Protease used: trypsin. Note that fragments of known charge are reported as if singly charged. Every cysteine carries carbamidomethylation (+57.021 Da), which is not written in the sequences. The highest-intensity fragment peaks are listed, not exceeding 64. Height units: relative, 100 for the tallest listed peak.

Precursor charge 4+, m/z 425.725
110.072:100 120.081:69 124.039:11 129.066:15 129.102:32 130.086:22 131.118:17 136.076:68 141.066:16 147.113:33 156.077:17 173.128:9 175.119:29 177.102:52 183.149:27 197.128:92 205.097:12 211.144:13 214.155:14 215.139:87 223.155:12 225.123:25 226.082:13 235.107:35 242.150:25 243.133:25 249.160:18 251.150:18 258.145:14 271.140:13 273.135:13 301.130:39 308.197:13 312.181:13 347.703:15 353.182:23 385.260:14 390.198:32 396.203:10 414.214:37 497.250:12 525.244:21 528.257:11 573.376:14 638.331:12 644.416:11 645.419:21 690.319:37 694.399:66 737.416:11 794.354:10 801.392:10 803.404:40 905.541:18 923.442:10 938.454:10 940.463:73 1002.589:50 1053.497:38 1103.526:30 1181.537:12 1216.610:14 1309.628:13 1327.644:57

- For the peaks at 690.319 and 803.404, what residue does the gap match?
  The gap is 113.085, which matches leucine or isoleucine (L/I), residue mass 113.084.

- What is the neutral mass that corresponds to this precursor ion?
  (m/z − 1.00728) × 4 = 1698.871 Da.

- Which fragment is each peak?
  110.072 Imm-H | 215.139 a2 | 940.463 y7 | 136.076 Imm-Y | 1327.644 y10-NH3 | 803.404 y6 | 690.319 y5 | 414.214 int. LYH | 147.113 y1 | 129.102 y1-H2O | 390.198 y3 | 1103.526 y8 | 225.123 b2-H2O | 243.133 b2 | 130.086 y1-NH3 | 258.145 y2-H2O | 1216.610 y9 | 528.257 int. LYHN | 923.442 y7-NH3

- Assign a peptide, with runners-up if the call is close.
  IELQLYHLYHNEK
Probability correct: 0.99

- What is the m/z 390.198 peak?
  m/z 390.198, ion y3, the last 3 residues (NEK), charge 1+.

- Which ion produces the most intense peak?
  m/z 110.072 represents Imm-H, namely the immonium ion of histidine.

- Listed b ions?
  b2.